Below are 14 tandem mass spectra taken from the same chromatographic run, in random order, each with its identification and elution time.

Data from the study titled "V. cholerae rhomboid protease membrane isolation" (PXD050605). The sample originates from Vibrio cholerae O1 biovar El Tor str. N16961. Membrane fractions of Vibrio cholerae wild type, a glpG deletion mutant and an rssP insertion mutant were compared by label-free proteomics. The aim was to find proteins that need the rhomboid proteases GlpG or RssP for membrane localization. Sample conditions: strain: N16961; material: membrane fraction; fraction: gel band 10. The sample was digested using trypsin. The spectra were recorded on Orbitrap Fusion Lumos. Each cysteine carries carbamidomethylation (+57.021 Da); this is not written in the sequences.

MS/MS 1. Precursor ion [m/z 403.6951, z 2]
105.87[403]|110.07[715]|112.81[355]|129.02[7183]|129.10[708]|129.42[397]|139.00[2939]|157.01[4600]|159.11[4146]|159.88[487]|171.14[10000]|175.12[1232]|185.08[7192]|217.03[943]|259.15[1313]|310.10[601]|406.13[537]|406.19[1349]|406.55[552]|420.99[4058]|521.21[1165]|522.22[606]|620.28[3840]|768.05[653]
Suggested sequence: SVVDCAR, 0.98
Matched peaks: 159.11 is a2, 175.12 is y1, 406.19 is y3, 521.21 is y4, 620.28 is y5
Eluted at 12.0 min

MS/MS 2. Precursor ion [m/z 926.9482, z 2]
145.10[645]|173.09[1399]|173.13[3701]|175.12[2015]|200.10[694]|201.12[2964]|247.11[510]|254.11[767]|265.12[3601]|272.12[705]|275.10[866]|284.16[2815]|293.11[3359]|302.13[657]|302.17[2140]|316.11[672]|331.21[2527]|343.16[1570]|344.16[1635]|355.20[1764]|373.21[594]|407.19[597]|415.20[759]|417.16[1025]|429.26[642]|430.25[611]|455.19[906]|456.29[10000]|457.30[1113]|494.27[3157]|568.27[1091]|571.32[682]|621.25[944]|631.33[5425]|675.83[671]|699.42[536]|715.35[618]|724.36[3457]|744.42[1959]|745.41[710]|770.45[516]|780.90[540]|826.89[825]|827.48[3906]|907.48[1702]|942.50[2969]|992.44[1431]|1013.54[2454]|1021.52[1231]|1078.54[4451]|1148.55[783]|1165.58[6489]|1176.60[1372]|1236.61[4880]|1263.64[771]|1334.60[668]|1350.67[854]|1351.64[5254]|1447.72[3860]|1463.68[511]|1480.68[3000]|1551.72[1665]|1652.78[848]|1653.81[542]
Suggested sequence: SLTAEDASGNYIHYGVR, 0.99
Matched peaks: 145.10 is int(TA-CO), 173.09 is int(TA), 173.13 is a2, 175.12 is y1, 201.12 is b2, 284.16 is b3-H2O, 302.13 is int(TAE), 302.17 is b3, 316.11 is int(AED), 331.21 is y3, 355.20 is b4-H2O, 373.21 is b4, 417.16 is int(TAED), 494.27 is y4, 631.33 is y5, 744.42 is y6, 826.89 is y15++, 907.48 is y7, 1021.52 is y8, 1078.54 is y9, 1148.55 is y10-NH3, 1165.58 is y10, 1236.61 is y11, 1334.60 is y12-NH3, 1351.64 is y12, 1480.68 is y13, 1551.72 is y14, 1652.78 is y15
Likely co-fragmented peptide: EYLPSSYANGAKDPIAR, charge 2, m/z 926.46; its peaks: 293.11 is b2, 456.29 is y4, 571.32 is y5, 699.42 is y6, 770.45 is y7
Eluted at 18.8 min

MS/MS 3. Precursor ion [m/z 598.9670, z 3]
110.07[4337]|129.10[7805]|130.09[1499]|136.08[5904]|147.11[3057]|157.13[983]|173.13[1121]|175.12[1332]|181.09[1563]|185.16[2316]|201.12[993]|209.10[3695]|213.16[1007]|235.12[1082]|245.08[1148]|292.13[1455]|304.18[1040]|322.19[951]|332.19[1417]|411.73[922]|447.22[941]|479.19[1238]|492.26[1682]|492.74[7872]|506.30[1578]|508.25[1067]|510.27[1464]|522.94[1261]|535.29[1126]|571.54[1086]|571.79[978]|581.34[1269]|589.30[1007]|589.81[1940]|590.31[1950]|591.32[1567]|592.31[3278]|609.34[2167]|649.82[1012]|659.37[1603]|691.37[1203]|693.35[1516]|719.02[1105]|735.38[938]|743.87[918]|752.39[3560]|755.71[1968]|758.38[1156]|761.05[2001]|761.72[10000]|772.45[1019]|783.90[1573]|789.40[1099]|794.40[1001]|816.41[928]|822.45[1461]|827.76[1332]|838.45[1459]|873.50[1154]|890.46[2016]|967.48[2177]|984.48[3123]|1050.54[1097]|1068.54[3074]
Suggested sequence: YQGGHNAGHTLVIDGQK, 0.99
Matched peaks: 110.07 is immonium H, 129.10 is y1-H2O, 130.09 is y1-NH3, 136.08 is immonium Y, 147.11 is y1, 292.13 is b2, 332.19 is y3, 447.22 is y4, 659.37 is y6, 743.87 is y15-NH3++, 752.39 is y15++, 772.45 is y7, 816.41 is y16++, 873.50 is y8
Eluted at 14.3 min

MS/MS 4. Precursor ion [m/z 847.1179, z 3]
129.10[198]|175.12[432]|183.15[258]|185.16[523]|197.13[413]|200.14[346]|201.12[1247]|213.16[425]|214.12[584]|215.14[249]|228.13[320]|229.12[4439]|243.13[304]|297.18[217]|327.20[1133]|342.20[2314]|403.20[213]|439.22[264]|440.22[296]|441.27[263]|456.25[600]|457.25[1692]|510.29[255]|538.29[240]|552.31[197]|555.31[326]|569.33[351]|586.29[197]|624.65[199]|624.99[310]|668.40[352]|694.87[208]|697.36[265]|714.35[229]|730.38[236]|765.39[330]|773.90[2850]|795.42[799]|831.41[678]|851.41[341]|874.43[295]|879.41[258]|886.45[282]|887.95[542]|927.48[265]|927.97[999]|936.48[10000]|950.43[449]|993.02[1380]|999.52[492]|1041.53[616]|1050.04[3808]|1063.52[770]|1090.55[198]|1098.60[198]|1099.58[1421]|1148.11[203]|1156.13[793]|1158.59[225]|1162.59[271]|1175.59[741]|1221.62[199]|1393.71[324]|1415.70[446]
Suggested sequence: VELVNLPIDSAGRPNIHQEPQGR, 0.99
Matched peaks: 175.12 is y1, 185.16 is int(LV-CO), 200.14 is int(NL-CO), 201.12 is a2, 213.16 is int(LV), 214.12 is int(VN), 215.14 is int(EL-CO), 228.13 is int(NL), 229.12 is b2, 243.13 is int(EL), 327.20 is int(LVN), 342.20 is b3, 440.22 is y4-NH3, 441.27 is b4, 456.25 is int(ELVN), 457.25 is y4, 538.29 is b5-NH3, 555.31 is b5, 586.29 is y5, 668.40 is b6, 694.87 is y12++, 714.35 is y6, 730.38 is y13++, 765.39 is y14-NH3++, 773.90 is y14++, 831.41 is y15++, 851.41 is y7, 887.95 is y16++, 927.97 is y17-NH3++, 936.48 is y17++, 993.02 is y18++, 1041.53 is y19-NH3++, 1050.04 is y19++, 1099.58 is y20++, 1156.13 is y21++, 1175.59 is y10
Eluted at 20.5 min

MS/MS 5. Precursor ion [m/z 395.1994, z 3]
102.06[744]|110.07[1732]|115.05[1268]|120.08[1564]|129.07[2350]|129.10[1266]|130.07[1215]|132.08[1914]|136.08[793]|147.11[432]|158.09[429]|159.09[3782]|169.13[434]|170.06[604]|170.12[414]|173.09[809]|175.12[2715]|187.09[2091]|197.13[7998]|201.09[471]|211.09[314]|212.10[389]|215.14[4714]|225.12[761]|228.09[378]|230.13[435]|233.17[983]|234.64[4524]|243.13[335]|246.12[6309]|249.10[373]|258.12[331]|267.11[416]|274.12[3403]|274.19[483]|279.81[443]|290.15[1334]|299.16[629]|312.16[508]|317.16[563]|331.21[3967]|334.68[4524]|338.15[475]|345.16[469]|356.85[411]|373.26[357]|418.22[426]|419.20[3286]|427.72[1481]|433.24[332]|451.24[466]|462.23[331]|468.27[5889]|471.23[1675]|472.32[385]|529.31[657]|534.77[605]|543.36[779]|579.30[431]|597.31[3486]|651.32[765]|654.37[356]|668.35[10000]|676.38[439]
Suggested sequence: EISWAEHGVR, 0.99
Matched peaks: 102.06 is a1, 110.07 is immonium H, 158.09 is y1-NH3, 159.09 is immonium W, 173.09 is int(AE-CO), 175.12 is y1, 201.09 is int(AE), 215.14 is a2, 225.12 is b2-H2O, 230.13 is int(WA-CO), 234.64 is y4++, 243.13 is b2, 246.12 is int(SW-CO), 249.10 is int(EH-H2O), 258.12 is int(WA), 267.11 is int(EH), 274.12 is int(SW), 274.19 is y2, 290.15 is y5-H2O++, 299.16 is y5++, 312.16 is b3-H2O, 331.21 is y3, 334.68 is y6++, 338.15 is int(AEH), 345.16 is int(SWA), 419.20 is y7-NH3++, 427.72 is y7++, 451.24 is y4-NH3, 462.23 is y8-H2O++, 468.27 is y4, 471.23 is y8++, 579.30 is y5-H2O, 597.31 is y5, 651.32 is y6-NH3, 668.35 is y6
Eluted at 16.2 min

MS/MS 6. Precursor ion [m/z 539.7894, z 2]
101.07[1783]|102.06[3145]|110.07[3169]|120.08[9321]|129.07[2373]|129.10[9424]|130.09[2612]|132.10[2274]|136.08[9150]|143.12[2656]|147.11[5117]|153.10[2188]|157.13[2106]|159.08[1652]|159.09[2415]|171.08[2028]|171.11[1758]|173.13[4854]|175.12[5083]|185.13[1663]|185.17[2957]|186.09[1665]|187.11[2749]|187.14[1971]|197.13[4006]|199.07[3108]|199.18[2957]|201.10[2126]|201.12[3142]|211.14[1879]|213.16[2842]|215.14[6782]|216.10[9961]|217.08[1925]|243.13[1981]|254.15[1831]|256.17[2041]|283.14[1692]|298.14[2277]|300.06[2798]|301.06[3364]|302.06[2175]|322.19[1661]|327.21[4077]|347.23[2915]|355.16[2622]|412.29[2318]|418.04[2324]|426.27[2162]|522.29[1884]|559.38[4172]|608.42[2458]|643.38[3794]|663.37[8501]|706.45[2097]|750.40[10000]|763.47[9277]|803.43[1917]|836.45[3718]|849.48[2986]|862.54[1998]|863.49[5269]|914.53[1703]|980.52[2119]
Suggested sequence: TNISPIFMR, 0.98
Matched peaks: 120.08 is immonium F, 175.12 is y1, 199.07 is b2-NH3, 216.10 is b2, 663.37 is y5, 750.40 is y6, 863.49 is y7
Eluted at 21.3 min

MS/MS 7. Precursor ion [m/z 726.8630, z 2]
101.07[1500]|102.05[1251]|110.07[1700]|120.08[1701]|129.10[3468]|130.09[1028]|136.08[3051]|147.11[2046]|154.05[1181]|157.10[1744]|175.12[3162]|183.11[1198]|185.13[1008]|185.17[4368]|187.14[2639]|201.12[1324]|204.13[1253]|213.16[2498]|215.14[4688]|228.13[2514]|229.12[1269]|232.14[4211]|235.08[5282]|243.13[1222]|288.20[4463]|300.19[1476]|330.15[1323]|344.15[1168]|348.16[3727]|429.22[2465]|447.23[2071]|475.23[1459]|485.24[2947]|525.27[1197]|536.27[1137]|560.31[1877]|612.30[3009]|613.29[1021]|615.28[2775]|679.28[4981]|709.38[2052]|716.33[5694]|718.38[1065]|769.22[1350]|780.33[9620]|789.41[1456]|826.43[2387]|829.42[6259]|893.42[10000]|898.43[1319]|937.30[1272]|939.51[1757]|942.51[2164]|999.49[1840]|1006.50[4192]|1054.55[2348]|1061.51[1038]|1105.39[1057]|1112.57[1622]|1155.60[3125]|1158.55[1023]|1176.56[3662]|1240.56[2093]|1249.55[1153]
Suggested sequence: VLSM[Oxidation]ILTGM[Oxidation]GADGR, 0.99
Matched peaks: 175.12 is y1, 185.17 is a2, 213.16 is b2, 232.14 is y2, 300.19 is b3, 330.15 is int(LSM[Oxidation]-H2O), 348.16 is int(LSM[Oxidation]), 429.22 is b4-H2O, 447.23 is b4, 475.23 is y5, 560.31 is b5, 615.28 is y7-CH4SO, 679.28 is y7, 716.33 is y8-CH4SO, 780.33 is y8, 829.42 is y9-CH4SO, 893.42 is y9, 942.51 is y10-CH4SO, 1006.50 is y10, 1176.56 is y12-CH4SO, 1240.56 is y12
Eluted at 19.7 min

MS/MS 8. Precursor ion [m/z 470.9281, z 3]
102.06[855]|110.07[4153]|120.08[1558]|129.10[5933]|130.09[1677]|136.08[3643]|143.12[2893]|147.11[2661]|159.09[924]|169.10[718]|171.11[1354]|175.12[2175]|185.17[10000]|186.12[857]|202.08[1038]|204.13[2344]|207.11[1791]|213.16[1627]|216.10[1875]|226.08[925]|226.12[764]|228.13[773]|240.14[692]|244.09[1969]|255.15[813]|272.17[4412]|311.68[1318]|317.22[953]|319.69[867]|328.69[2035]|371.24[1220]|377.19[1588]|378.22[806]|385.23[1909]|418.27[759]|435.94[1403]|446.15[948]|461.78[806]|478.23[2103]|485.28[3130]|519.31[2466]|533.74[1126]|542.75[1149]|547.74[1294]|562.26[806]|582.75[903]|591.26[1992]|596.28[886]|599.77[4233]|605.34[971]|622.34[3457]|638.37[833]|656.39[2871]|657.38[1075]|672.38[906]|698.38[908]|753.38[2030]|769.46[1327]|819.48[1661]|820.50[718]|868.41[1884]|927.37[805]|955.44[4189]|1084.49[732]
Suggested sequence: NDKNGIIHTTIGK, 0.99
Matched peaks: 110.07 is immonium H, 129.10 is y1-H2O, 130.09 is y1-NH3, 147.11 is y1, 186.12 is y2-H2O, 202.08 is a2, 204.13 is y2, 317.22 is y3, 319.69 is y6-H2O++, 328.69 is y6++, 385.23 is y7++, 418.27 is y4, 519.31 is y5, 638.37 is y6-H2O, 656.39 is y6, 769.46 is y7
Likely co-fragmented peptide: VINESDMHNVPR, charge 3, m/z 470.90; its peaks: 175.12 is y1, 213.16 is b2, 272.17 is y2, 371.24 is y3, 485.28 is y4, 622.34 is y5, 753.38 is y6, 868.41 is y7, 955.44 is y8, 1084.49 is y9
Eluted at 14.4 min

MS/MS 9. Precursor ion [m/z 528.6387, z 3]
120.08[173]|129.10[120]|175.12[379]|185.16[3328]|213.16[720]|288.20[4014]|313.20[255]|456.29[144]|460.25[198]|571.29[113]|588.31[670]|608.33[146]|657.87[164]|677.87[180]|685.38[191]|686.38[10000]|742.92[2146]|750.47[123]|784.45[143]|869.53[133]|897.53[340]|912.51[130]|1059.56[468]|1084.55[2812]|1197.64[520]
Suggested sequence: VIGVRPQFVQGDIR, 0.99
Matched peaks: 120.08 is immonium F, 175.12 is y1, 185.16 is a2, 213.16 is b2, 288.20 is y2, 313.20 is int(GVR), 460.25 is y4, 571.29 is y5-NH3, 588.31 is y5, 608.33 is y10++, 657.87 is y11++, 677.87 is y12-NH3++, 686.38 is y12++, 742.92 is y13++, 750.47 is b7, 869.53 is a8, 897.53 is b8, 1059.56 is y9
Eluted at 19.6 min

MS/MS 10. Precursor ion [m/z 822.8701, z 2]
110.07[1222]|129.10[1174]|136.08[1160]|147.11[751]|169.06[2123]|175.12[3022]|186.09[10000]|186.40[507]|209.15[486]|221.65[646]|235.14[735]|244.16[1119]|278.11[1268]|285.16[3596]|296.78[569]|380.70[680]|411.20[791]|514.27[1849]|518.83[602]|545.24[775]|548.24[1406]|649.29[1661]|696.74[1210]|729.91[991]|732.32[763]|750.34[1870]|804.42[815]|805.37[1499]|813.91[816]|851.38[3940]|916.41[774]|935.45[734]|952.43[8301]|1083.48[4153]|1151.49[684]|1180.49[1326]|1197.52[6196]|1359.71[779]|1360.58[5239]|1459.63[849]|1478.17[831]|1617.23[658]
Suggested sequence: GQVYNMTTTTNGSDR, 0.99
Matched peaks: 136.08 is immonium Y, 169.06 is b2-NH3, 175.12 is y1, 186.09 is b2, 278.11 is int(YN), 285.16 is b3, 545.24 is b5-NH3, 548.24 is y5, 649.29 is y6, 732.32 is y7-H2O, 750.34 is y7, 851.38 is y8, 952.43 is y9, 1083.48 is y10, 1180.49 is y11-NH3, 1197.52 is y11, 1360.58 is y12
Eluted at 14.9 min

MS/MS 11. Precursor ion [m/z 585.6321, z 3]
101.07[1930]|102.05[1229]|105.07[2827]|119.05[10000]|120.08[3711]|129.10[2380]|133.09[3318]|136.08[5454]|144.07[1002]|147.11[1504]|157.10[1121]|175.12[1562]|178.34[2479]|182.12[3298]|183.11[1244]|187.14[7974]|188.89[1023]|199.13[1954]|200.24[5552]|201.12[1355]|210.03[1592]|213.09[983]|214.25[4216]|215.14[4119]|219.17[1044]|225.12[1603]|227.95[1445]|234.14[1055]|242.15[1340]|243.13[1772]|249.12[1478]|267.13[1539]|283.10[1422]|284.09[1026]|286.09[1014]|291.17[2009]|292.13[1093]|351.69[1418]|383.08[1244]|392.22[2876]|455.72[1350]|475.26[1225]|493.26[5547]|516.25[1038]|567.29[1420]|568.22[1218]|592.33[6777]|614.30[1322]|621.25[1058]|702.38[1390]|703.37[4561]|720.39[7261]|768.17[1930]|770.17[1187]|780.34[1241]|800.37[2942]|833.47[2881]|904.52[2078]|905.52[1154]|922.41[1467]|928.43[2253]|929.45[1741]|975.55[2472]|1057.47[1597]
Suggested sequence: TLETDGYAAIQVTTGSK, 0.99
Matched peaks: 101.07 is immonium Q, 102.05 is immonium E, 129.10 is y1-H2O, 136.08 is immonium Y, 147.11 is y1, 183.11 is int(VT-H2O), 187.14 is a2, 201.12 is int(VT), 215.14 is b2, 225.12 is int(LE-H2O), 234.14 is y2, 242.15 is int(IQ), 243.13 is int(LE), 291.17 is y3, 292.13 is int(GYA), 351.69 is y7-H2O++, 392.22 is y4, 475.26 is y5-H2O, 493.26 is y5, 592.33 is y6, 702.38 is y7-H2O, 703.37 is y7-NH3, 720.39 is y7, 780.34 is b7, 833.47 is y8, 922.41 is b9, 975.55 is y10
Eluted at 25.8 min

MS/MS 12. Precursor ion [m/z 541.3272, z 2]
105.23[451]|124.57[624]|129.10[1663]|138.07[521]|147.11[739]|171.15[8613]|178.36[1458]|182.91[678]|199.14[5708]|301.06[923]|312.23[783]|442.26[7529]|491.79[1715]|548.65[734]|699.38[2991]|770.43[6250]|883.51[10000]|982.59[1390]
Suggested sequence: VVIAGRPNAGK, 0.99
Matched peaks: 129.10 is y1-H2O, 147.11 is y1, 171.15 is a2, 199.14 is b2, 312.23 is b3, 442.26 is y9++, 491.79 is y10++, 699.38 is y7, 770.43 is y8, 883.51 is y9, 982.59 is y10
Eluted at 12.2 min

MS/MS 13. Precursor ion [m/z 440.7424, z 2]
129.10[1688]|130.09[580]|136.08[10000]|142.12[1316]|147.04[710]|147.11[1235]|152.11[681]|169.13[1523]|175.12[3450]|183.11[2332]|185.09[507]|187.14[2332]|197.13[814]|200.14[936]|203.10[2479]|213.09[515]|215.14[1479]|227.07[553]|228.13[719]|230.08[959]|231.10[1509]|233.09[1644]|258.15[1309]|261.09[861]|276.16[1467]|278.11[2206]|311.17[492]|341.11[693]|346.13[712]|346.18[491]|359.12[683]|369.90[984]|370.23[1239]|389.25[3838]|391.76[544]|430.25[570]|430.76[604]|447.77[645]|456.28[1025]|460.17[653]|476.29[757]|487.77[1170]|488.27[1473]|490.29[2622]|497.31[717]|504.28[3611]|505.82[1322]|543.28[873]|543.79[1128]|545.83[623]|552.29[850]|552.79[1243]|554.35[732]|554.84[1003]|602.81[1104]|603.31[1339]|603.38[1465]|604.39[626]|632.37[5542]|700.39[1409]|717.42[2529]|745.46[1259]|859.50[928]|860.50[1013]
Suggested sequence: YNITLEK, 0.99
Matched peaks: 129.10 is y1-H2O, 130.09 is y1-NH3, 136.08 is immonium Y, 147.11 is y1, 258.15 is y2-H2O, 261.09 is b2-NH3, 276.16 is y2, 278.11 is b2, 490.29 is y4, 603.38 is y5, 700.39 is y6-NH3, 717.42 is y6
Likely co-fragmented peptide: LTEDNIKDTLR, charge 3, m/z 439.91; its peaks: 175.12 is y1, 215.14 is b2, 389.25 is y3, 504.28 is y4, 632.37 is y5, 745.46 is y6, 859.50 is y7
Eluted at 16.6 min

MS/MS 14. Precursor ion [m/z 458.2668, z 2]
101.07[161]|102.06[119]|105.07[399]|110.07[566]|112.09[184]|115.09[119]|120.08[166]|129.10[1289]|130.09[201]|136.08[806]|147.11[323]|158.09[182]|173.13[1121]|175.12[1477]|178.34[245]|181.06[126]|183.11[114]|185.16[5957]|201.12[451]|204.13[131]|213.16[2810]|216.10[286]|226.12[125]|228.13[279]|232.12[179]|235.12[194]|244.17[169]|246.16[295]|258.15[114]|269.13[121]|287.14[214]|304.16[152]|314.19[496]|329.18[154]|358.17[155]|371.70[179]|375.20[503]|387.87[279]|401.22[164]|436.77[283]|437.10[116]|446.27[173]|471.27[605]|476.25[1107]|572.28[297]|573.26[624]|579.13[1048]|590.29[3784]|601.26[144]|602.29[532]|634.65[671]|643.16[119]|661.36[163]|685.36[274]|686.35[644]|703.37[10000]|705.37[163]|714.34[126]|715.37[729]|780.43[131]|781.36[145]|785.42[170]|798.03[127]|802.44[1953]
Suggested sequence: IVINTAER, 0.99
Matched peaks: 102.06 is immonium E, 112.09 is immonium R-NH3, 158.09 is y1-NH3, 175.12 is y1, 185.16 is a2, 213.16 is b2, 216.10 is int(NT), 228.13 is int(IN), 287.14 is y2-NH3, 304.16 is y2, 329.18 is int(INT), 358.17 is y3-NH3, 375.20 is y3, 476.25 is y4, 572.28 is y5-H2O, 573.26 is y5-NH3, 590.29 is y5, 686.35 is y6-NH3, 703.37 is y6, 785.42 is y7-NH3, 802.44 is y7
Eluted at 14.2 min